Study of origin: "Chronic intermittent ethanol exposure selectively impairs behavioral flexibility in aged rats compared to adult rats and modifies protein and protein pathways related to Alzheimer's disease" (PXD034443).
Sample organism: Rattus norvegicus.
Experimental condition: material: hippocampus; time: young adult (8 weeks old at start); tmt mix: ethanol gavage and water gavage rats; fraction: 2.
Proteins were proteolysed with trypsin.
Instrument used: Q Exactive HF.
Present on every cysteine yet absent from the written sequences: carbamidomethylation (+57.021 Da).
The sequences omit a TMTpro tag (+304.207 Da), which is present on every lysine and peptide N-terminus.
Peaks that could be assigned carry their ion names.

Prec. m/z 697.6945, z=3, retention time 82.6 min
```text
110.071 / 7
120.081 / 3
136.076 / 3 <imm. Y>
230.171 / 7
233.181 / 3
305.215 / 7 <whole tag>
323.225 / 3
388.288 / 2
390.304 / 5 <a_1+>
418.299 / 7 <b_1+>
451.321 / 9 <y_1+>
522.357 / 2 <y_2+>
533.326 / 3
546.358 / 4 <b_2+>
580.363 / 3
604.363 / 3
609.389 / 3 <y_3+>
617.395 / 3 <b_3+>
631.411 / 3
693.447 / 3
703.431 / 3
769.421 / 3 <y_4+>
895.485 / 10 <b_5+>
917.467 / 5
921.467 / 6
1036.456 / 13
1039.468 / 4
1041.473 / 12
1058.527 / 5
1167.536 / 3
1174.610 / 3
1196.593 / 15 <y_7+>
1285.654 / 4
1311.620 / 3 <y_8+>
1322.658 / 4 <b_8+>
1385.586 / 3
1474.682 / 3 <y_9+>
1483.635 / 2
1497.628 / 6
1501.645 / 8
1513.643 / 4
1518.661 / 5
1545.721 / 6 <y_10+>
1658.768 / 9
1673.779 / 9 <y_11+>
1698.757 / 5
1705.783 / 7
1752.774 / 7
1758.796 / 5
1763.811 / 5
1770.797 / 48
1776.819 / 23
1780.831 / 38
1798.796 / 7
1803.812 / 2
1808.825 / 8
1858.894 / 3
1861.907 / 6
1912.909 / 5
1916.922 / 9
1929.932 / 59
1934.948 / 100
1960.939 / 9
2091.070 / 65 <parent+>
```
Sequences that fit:
* IQAYDYLECSAK with a sodium ion in place of a proton (+21.982 Da); the site is not settled (prob. 0.40)